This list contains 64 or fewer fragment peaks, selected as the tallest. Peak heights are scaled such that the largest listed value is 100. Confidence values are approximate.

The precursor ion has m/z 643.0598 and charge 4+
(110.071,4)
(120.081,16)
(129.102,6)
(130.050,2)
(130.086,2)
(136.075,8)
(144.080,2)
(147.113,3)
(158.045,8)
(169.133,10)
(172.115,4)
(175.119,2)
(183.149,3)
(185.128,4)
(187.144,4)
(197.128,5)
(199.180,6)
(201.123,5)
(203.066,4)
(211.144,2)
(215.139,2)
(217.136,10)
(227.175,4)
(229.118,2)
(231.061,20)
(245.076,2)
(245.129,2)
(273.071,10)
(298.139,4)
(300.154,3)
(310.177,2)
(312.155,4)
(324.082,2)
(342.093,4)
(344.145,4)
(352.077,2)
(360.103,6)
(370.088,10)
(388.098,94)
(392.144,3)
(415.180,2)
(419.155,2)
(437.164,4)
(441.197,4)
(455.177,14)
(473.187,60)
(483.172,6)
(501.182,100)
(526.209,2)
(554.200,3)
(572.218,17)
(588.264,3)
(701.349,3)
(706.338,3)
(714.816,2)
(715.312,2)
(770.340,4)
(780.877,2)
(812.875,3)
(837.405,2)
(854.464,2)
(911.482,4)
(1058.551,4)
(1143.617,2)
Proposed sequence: MLPVDEFLPVMFDKHPM[+15.9949]SEYK - fairly confident, 85% or something else - doubtful, 15%
Modified residues: oxidation on M17
Mass error: -0.1 ppm
Bond coverage: 6 of 20
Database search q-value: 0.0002
Fragment matches:
| m/z | ion |
|---|---|
| 147.113 | y1 |
| 310.177 | y2 |
| 770.340 | y6 |
| 714.816 | y11(2+) |
| 812.875 | y13(2+) |
| 245.129 | b2 |
| 129.102 | y1-18 |
| 130.086 | y1-17 |
| 706.338 | y6-64 |
| 780.877 | y13-64(2+) |
| 217.136 | a2 |
| 110.071 | H immonium |
| 120.081 | F immonium |
| 136.075 | Y immonium |
| 715.312 | y11(2+) M+1 |

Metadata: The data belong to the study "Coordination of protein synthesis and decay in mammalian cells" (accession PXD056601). The material is from Mus musculus. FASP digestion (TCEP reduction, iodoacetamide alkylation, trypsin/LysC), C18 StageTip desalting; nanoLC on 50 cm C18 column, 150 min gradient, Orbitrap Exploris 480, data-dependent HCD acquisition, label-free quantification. Enzyme: trypsin. Precursors were fragmented using HCD; instrument: Orbitrap Exploris 480.